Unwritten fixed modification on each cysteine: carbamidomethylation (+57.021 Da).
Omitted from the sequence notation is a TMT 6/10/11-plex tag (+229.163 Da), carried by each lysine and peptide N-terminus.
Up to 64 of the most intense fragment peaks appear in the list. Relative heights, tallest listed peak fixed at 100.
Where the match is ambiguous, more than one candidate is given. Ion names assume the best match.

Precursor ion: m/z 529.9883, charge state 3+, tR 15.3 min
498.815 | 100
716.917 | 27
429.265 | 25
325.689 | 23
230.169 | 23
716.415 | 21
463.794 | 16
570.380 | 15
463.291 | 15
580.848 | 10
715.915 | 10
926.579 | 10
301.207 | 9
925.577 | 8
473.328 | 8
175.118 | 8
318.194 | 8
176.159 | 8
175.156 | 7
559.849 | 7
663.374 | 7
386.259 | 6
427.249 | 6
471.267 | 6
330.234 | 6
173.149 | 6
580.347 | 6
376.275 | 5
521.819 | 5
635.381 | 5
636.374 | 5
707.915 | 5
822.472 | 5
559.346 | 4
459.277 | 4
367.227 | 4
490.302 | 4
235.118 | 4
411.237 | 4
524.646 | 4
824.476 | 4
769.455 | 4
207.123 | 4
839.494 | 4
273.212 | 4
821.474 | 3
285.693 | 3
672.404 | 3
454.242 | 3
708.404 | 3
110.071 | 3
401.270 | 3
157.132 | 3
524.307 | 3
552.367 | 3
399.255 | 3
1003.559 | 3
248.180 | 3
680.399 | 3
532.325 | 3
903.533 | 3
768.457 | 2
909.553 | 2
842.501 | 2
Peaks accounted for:
y1 +R	175.12
y4 +PQA	471.27
y6 +PK	925.58
y6(2+)	463.29
y8(2+) +PH	580.35
b1 +A	301.21
b2 +Q	429.27
b4 +PH	663.37
b6(2+) +PK	559.35
y4-NH3	454.24
a1	273.21
a2	401.27
a4	635.38
precursor-NH3(3+)	524.31
H immonium	110.07
intact tag	230.17
y6(2+) isotope	463.79
precursor-NH3(3+) isotope	524.65
y6 isotope	926.58
Best hit: AQPHPKPQAR
Chance of being right: 98%
Next best: none close
Modifications: only the fixed ones | Mass error: +1.2 ppm | Explained intensity: 30% | Neutral mass: 1586.943 Da | Order not fixed by the main ion series: P3-H4, P5-K6, P7-A9

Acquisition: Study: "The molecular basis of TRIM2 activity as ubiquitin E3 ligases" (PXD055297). The study covers Homo sapiens and Mus musculus. Experimental condition: method: TMT isobaric labelling, high pH reversed-phase fractionation, nanoLC-MS/MS DDA; fraction: fraction 11. For digestion, trypsin was used. Fragmentation method: HCD.